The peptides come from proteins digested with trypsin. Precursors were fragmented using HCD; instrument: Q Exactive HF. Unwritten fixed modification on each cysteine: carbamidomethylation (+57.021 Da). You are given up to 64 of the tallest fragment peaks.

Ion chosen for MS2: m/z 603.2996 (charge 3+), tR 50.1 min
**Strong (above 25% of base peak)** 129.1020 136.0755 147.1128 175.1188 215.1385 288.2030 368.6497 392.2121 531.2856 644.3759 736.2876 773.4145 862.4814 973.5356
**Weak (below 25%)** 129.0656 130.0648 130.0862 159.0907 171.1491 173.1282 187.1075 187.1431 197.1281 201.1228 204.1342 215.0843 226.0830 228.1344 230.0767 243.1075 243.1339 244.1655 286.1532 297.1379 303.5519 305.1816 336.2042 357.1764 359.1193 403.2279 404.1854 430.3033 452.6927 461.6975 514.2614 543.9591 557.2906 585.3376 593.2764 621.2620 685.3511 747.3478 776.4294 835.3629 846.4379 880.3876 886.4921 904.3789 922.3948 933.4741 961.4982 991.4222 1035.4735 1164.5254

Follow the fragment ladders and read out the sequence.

The precursor appears at m/z 603.2996 with charge 3+; its neutral mass is 1806.877 Da.

y series read C-terminus first; origin at water plus a proton (19.018):
y1 175.1188: +156.1010 = R
y2 288.2030: +113.0842 = L/I
y3 403.2279: +115.0249 = D
y4 531.2856: +128.0577 = Q
y5 644.3759: +113.0903 = L/I
y6 773.4145: +129.0386 = E
y7 886.4921: +113.0776 = L/I
y8 973.5356: +87.0435 = S
The last y ion falls 834.35 short of MH+, which corresponds to a gap that this step does not resolve

b ions: N-terminus first, starting mass one proton (1.007):
b 621.2620: +620.2547 = a gap that this step does not resolve
b 736.2876: +115.0256 = D
b 835.3629: +99.0753 = V
b 922.3948: +87.0319 = S
b 1035.4735: +113.0787 = L/I
b 1164.5254: +129.0519 = E

These singly charged ions give only part of the sequence: (620.2547 Da)DVSLELQDLR. Leu and Ile weigh the same, so both are written L.

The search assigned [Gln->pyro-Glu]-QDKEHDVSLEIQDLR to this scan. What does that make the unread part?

620.2547 = [Gln->pyro-Glu]-QDKEH (calculated 620.255)
Total: 1806.875 Da calculated, 1806.877 Da from the precursor.

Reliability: very strong
Ions assigned:
- y1, 175.1188
- y2, 288.2030
- y3, 403.2279
- y4, 531.2856
- y5, 644.3759
- y6, 773.4145
- y7, 886.4921
- y8, 973.5356
- b5, 621.2620
- b6, 736.2876
- b6++, 368.6497
- b7, 835.3629
- b8, 922.3948
- b8++, 461.6975
- b9, 1035.4735
- b10, 1164.5254
- y4-NH3, 514.2614
- b8-H2O, 904.3789
- b8-H2O++, 452.6927
- SL-CO internal, 173.1282
- VS internal, 187.1075
- SL internal, 201.1228
- LE-CO internal, 215.1385
- LE internal, 243.1339
- IQD internal, 357.1764